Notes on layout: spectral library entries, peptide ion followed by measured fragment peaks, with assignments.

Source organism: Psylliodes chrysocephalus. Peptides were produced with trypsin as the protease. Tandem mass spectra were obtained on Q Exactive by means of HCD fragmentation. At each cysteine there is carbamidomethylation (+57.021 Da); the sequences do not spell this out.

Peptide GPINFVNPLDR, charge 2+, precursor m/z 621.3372
155.081 = 999 <b2>
974.505 = 704 <y8>
86.097 = 650 <imm L/I>
713.394 = 521 <y6>
127.087 = 435 <a2>
614.326 = 398 <y5>
175.119 = 348 <y1>
860.463 = 348 <y7>
500.283 = 291 <y4>
605.289 = 272
120.081 = 266 <imm F>
240.171 = 205 <a3>
268.165 = 179 <b3>
183.149 = 166 <internal PI-28>
129.102 = 160
1087.593 = 159 <y9>
136.076 = 129
250.154 = 121 <b3-18>
484.257 = 114
337.186 = 113
262.118 = 107 <internal NF>
365.185 = 93 <b4-17>
1107.503 = 90
382.208 = 87 <b4>
512.253 = 82 <b5-17>
147.113 = 79
219.080 = 75
733.387 = 73
200.103 = 72
403.229 = 67 <y3>
325.187 = 65 <internal PIN>
345.154 = 64
200.139 = 61 <internal IN-28>
228.133 = 60 <internal IN>
313.185 = 56
957.477 = 53 <y8-17>
286.175 = 52
483.256 = 52 <y4-17>
198.087 = 51
87.056 = 51 <imm N>
274.186 = 51
234.123 = 49 <internal NF-28>
186.123 = 49
529.275 = 49 <b5>
254.149 = 48
645.350 = 47
583.320 = 47
1098.542 = 47
143.081 = 44
187.071 = 44
611.315 = 43 <b6-17>
985.467 = 43
597.295 = 42 <y5-17>
1014.495 = 42
211.143 = 42 <internal PI>
159.091 = 41
185.092 = 41
217.096 = 41
399.166 = 40
808.428 = 40
737.390 = 40
285.190 = 40
718.370 = 39
426.268 = 39
Probability correct: 0.99

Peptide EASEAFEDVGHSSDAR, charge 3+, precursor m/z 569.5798
246.156 = 999 <y2>
357.249 = 822
610.271 = 575 <y11^2+>
729.328 = 510 <y7>
173.092 = 438 <a2>
217.082 = 432 <internal SE>
645.789 = 390 <y12^2+>
536.737 = 310 <y10^2+>
444.707 = 293
663.293 = 277
288.118 = 273 <b3>
183.076 = 268 <b2-18>
535.247 = 267 <y5>
472.215 = 253 <y9^2+>
129.102 = 253 <internal VG-28>
888.402 = 239
244.165 = 237
155.081 = 228
890.422 = 226
120.081 = 222 <imm F>
270.108 = 221 <b3-18>
381.140 = 210
199.071 = 210 <internal SE-18>
249.089 = 205
753.828 = 184 <y14^2+>
157.097 = 184 <internal VG>
205.101 = 183
201.087 = 182 <b2>
399.152 = 170 <b4-18>
233.094 = 165
777.338 = 157
943.419 = 153 <y9>
175.119 = 150 <y1>
821.384 = 148
214.053 = 144
414.701 = 142 <y8^2+>
191.118 = 138 <internal AF-28>
551.219 = 136
701.304 = 131 <y13-18^2+>
672.305 = 129 <y6>
147.113 = 127
828.396 = 126 <y8>
189.086 = 126 <internal SE-28>
251.103 = 123
1072.467 = 122 <y10>
392.144 = 119 <internal FED>
561.269 = 118
527.728 = 110 <y10-18^2+>
791.348 = 110
277.118 = 110 <internal FE>
906.410 = 100
226.118 = 97
436.192 = 97
452.175 = 96
537.750 = 96
793.331 = 95
136.076 = 95
562.244 = 93
336.654 = 92 <y6^2+>
435.701 = 89
219.112 = 88 <internal AF>
1045.421 = 86
651.799 = 84
304.160 = 81
Probability correct: 0.99

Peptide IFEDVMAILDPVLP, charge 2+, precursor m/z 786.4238
116.071 = 999 <y1>
229.155 = 502 <y2>
806.376 = 386 <b7>
919.458 = 273 <b8>
169.133 = 271 <internal PV-28>
197.128 = 264 <internal PV>
310.212 = 191 <y3-18>
233.165 = 183 <a2>
312.155 = 170 <internal DPV>
261.159 = 170 <b2>
538.325 = 168
425.229 = 130
604.300 = 122 <b5>
693.292 = 113
735.336 = 102 <b6>
505.229 = 101 <b4>
120.081 = 98 <imm F>
392.145 = 97 <internal FED>
360.154 = 96
1147.577 = 94 <b10>
491.211 = 91 <internal FEDV>
530.263 = 85
1217.695 = 81
659.307 = 81
225.123 = 78
417.181 = 78 <internal DVMA>
622.816 = 75
675.344 = 74
576.306 = 70 <a5>
674.841 = 65
651.409 = 60
1032.542 = 59 <b9>
731.401 = 59
460.232 = 59
544.278 = 58
390.200 = 58 <b3>
778.381 = 55 <a7>
413.240 = 55 <internal AILD>
316.169 = 53 <internal MAI>
772.394 = 53
788.381 = 53
229.118 = 52 <internal LD>
342.200 = 51 <internal ILD>
707.316 = 51
546.221 = 49
609.354 = 47
643.342 = 46
622.250 = 45
305.110 = 42
243.133 = 41
1024.485 = 40
185.092 = 40
701.301 = 39
463.222 = 38
277.118 = 36 <internal FE>
344.145 = 35 <internal EDV>
346.142 = 35 <internal DVM>
397.243 = 35
302.152 = 34 <internal VMA>
891.457 = 33
284.159 = 33
516.774 = 32
602.229 = 32
459.223 = 32
Probability correct: 0.99

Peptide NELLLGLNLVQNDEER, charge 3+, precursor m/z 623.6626
790.332 = 999 <y6>
889.402 = 483 <y7>
357.176 = 428 <b3>
662.273 = 362 <y5>
244.093 = 355 <b2>
773.309 = 246 <y6-17>
470.261 = 201 <b4>
201.123 = 159
175.119 = 155 <y1>
216.097 = 153 <a2>
867.497 = 144 <b8>
433.205 = 136 <y3>
228.134 = 135 <internal LN>
226.082 = 134 <b2-18>
227.176 = 133 <internal LL>
398.240 = 129 <internal LGLN>
640.365 = 128 <b6>
772.323 = 124 <y6-18>
304.161 = 122 <y2>
199.181 = 119 <internal LL-28>
1002.491 = 115 <y8>
285.156 = 106 <internal GLN>
980.576 = 100 <b9>
548.229 = 94 <y4>
200.139 = 92 <internal LN-28>
229.118 = 89
1116.535 = 85 <y9>
583.347 = 82 <b5>
386.663 = 82 <y6-18^2+>
850.953 = 82
753.450 = 80 <b7>
129.102 = 79
159.091 = 74
850.467 = 73 <b8-17>
511.322 = 71
141.103 = 68
169.133 = 67
169.098 = 62
862.476 = 61
284.195 = 61 <internal LLG>
329.183 = 56 <a3>
136.076 = 55
171.113 = 55 <internal LG>
567.635 = 55
748.425 = 53
747.426 = 53
233.165 = 53
143.118 = 52 <internal LG-28>
185.165 = 51
736.418 = 50 <b7-17>
573.852 = 49
452.287 = 49
340.150 = 46 <b3-17>
1286.614 = 45
868.488 = 44
183.113 = 43
688.395 = 42
754.439 = 41
147.113 = 40
261.159 = 40
645.246 = 39 <y5-17>
466.302 = 39
197.128 = 39
395.670 = 39 <y6^2+>
Probability correct: 0.99

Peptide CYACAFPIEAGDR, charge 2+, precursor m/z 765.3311
757.384 = 999 <y7>
296.106 = 881 <a2>
395.138 = 556 <b3>
1206.557 = 524 <y11>
324.101 = 451 <b2>
904.452 = 427 <y8>
1135.520 = 412 <y10>
975.489 = 353 <y9>
175.119 = 168 <y1>
418.204 = 158 <y4>
173.129 = 123
133.043 = 98 <a1>
464.159 = 90
232.075 = 82 <internal AC>
233.092 = 78
547.247 = 76 <y5>
303.112 = 71 <internal ACA>
201.123 = 71
279.079 = 67
205.097 = 67
129.102 = 66
412.164 = 62
664.810 = 61
535.197 = 61
555.168 = 59 <b4>
626.205 = 55 <b5>
379.143 = 55 <internal CAF>
347.167 = 52 <y3>
136.076 = 43 <imm Y>
527.174 = 41 <a4>
390.214 = 41
110.072 = 40
147.113 = 39
466.175 = 36 <internal YACA>
444.187 = 36
244.166 = 36
120.081 = 35 <imm F>
251.085 = 34
212.103 = 33
332.109 = 32
598.211 = 32 <a5>
660.333 = 31 <y6>
421.155 = 30
518.170 = 30
756.370 = 29
127.087 = 29
613.242 = 28
183.149 = 27
997.510 = 27
1227.554 = 27
745.279 = 26 <a6>
350.116 = 26
226.119 = 25
740.359 = 25 <y7-17>
756.859 = 25
447.134 = 25
378.111 = 25
497.184 = 24
450.179 = 24 <internal ACAF>
538.145 = 24
130.087 = 23
1328.623 = 23
483.200 = 23
773.280 = 23 <b6>
Probability correct: 0.99